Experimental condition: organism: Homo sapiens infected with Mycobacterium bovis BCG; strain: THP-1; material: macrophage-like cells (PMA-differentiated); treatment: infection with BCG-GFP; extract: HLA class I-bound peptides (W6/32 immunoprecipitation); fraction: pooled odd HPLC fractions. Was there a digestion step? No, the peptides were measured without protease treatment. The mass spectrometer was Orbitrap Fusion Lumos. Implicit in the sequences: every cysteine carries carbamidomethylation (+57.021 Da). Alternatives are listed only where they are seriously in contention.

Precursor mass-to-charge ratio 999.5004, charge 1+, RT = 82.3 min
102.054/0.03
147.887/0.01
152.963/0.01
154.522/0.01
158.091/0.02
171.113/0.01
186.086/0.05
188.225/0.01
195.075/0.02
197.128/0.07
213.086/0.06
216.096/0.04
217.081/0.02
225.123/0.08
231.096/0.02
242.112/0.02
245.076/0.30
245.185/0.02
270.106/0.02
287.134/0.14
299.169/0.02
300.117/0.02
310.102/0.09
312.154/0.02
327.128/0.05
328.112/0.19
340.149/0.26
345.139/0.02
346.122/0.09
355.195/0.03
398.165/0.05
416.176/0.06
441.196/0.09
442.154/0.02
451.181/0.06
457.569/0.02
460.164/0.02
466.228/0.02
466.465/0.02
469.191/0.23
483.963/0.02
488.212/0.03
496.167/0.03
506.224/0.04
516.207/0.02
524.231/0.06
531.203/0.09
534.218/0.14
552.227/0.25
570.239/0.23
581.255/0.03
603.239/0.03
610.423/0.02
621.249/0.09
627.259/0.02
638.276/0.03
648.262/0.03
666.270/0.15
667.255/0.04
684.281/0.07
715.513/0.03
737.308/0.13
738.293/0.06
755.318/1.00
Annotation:
245.19 → y2
225.12 → b2
340.15 → b3
469.19 → b4
570.24 → b5
684.28 → b6
755.32 → b7
451.18 → b4-H2O
552.23 → b5-H2O
666.27 → b6-H2O
667.26 → b6-NH3
737.31 → b7-H2O
738.29 → b7-NH3
197.13 → a2
312.15 → a3
441.20 → a4
158.09 → NA-CO internal
186.09 → NA internal
213.09 → ET-H2O internal
216.10 → TN internal
217.08 → DE-CO internal
231.10 → ET internal
245.08 → DE internal
287.13 → TNA internal
299.17 → NAL internal
327.13 → ETN-H2O internal
328.11 → DET-H2O internal
345.14 → ETN internal
346.12 → DET internal
416.18 → ETNA internal
460.16 → DETN internal
102.05 → E immonium
Proposed sequence: [Gln->pyro-Glu]-QLDETNALL - secure, 99%
Monoisotopic mass: 998.4920 Da | Precursor mass error: +1.1 ppm | Share of listed intensity explained: 78% | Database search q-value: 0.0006 | Protein match: Rho-associated protein kinase 2 (ROCK2, O75116) | Observed mass: 998.493 Da | Order not fixed by the main ion series: Q1-L2